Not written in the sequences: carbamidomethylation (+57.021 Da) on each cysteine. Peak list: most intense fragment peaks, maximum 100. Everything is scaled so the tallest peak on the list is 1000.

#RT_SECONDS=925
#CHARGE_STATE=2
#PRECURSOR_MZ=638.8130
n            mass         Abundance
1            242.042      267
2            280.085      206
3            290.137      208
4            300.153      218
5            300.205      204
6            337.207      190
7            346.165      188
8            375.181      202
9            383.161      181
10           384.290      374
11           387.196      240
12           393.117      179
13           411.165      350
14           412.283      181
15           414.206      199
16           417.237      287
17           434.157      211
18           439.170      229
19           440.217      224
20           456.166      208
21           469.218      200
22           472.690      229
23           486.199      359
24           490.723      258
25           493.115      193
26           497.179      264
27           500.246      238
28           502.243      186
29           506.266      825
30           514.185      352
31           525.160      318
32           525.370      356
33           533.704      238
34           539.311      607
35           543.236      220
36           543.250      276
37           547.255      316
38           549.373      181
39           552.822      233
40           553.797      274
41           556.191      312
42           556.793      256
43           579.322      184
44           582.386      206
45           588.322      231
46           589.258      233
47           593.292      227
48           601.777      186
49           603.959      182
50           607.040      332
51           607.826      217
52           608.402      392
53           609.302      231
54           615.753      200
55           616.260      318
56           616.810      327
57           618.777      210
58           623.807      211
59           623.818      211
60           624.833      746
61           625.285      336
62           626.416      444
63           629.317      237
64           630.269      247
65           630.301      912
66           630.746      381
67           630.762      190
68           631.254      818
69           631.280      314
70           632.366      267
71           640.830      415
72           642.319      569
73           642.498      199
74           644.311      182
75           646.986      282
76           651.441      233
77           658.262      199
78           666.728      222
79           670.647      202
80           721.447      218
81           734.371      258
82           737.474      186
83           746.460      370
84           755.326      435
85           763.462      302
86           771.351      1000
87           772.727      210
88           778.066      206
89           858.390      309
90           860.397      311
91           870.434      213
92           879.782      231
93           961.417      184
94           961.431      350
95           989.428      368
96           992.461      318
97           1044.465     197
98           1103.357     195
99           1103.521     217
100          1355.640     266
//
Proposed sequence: RQEELDSMIR
Reliability: very strong, 98%
Theoretical neutral mass: 1275.6241 Da; Precursor error: -9.9 ppm; Bonds covered: 6 of 9; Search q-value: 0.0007; Measured neutral mass: 1275.611 Da; Order not fixed by the main ion series: R1-Q2, L5-D6, I9-R10
Fragment assignments: 414.206 -> b3, 506.266 -> y4, 543.250 -> b4, 630.301 -> precursor-NH3 2+, 734.371 -> y6, 771.351 -> b6, 858.390 -> b7, 961.431 -> a8, 989.428 -> b8, 992.461 -> y8

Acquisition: Recorded for this sample: organism: Macaca fascicularis; material: sperm. enzyme=trypsin. Acquisition instrument: timsTOF Pro.